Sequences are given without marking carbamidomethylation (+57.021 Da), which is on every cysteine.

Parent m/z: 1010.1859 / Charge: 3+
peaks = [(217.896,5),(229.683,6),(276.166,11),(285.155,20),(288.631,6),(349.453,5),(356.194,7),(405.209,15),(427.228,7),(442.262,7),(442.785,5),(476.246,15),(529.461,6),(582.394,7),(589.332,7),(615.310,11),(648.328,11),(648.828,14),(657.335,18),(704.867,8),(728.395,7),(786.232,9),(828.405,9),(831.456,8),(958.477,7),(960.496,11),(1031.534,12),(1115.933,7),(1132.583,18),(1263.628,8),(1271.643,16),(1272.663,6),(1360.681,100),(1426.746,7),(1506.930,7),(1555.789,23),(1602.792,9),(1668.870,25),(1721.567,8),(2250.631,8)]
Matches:
* NAVAACQIIRDTLELPMTAEELLAETR: 0.99
Chemical formula: C128H218N36O44S2; Theoretical neutral mass: 3027.5369 Da; Mass error: -0.3 ppm; Share of listed intensity explained: 73%; Protein: Pseudouridine-5'-phosphatase (PUDP, A0A671YEZ5); Residues the ladder does not order: N1-V3, C6-I8, I9-T12, E21-L22, T26-R27
Marked peaks: 276.166: y2 +TR, 405.209: y3 +E, 476.246: y4 +A, 589.332: y5 +L, 831.456: y7 +EL, 960.496: y8 +E, 1031.534: y9 +A, 1132.583: y10 +T, 1263.628: y11 +M, 1360.681: y12 +P, 1602.792: y14 +EL, 285.155: b3 +NAV, 356.194: b4 +A, 427.228: b5 +A, 828.405: b8 +CQI, 657.335: b12^2, 1426.746: b13 +L, 1555.789: b14 +E, 1668.870: b15 +L, 648.328: b12-18^2, 704.867: b13-18^2, 648.828: b12-18^2 13C

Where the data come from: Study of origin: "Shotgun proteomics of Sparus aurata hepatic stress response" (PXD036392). Organism: Sparus aurata. Recorded for this sample: material: liver; trial: net handling; time: 45 days. Digest: trypsin. Instrument for these spectra: Q Exactive.